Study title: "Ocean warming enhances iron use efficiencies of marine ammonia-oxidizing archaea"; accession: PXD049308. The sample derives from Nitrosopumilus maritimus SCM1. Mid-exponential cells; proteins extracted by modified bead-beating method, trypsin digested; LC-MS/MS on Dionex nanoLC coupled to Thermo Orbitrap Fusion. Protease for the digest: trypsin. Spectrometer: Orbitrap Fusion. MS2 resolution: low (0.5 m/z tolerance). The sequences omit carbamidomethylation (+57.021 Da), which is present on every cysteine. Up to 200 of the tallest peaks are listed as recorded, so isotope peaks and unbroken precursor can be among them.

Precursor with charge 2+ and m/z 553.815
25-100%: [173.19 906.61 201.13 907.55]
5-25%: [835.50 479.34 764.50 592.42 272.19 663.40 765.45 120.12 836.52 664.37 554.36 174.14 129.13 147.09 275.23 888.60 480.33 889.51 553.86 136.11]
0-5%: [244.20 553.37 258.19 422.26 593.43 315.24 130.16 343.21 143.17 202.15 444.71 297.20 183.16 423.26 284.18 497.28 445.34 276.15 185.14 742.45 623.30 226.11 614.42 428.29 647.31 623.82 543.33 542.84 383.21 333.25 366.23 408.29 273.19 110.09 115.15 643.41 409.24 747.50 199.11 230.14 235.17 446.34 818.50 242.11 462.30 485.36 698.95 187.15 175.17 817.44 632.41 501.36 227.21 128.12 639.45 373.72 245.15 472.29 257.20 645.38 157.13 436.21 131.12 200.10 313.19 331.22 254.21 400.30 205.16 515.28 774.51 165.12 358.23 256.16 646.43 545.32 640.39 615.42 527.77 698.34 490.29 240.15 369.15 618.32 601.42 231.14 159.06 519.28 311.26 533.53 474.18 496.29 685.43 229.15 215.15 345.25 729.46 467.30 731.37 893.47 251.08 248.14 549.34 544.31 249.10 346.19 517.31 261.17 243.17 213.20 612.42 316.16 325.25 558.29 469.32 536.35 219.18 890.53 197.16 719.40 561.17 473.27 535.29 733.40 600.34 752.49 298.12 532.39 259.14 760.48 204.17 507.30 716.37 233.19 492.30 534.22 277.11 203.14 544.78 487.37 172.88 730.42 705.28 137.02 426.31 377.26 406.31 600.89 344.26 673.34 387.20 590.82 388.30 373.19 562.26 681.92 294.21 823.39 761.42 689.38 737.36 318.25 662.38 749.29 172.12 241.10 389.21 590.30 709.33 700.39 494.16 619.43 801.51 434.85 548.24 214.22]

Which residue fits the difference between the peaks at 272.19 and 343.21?
The two peaks differ by 71.02; this matches alanine (A), residue mass 71.04.

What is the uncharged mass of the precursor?
The m/z less the proton mass (1.00728), all multiplied by 2, is 1105.615 Da.

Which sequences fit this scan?
SIAATALGFQK (99%)

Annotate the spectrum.
120.12 immonium F, 129.13 y1-H2O, 147.09 y1, 173.19 a2, 183.16 b2-H2O, 201.13 b2, 244.20 a3, 257.20 y2-H2O, 258.19 y2-NH3, 272.19 b3, 275.23 y2, 315.24 a4, 343.21 b4, 422.26 y3, 462.30 y4-NH3, 479.34 y4, 480.33 y4 13C, 497.28 b6-H2O, 592.42 y5, 593.43 y5 13C, 663.40 y6, 664.37 y6 13C, 764.50 y7, 765.45 y7 13C, 818.50 y8-NH3, 835.50 y8, 836.52 y8 13C, 906.61 y9, 907.55 y9 13C

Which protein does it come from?
Cobyrinate a,c-diamide synthase (cbiA, A9A118), residues 128 to 138.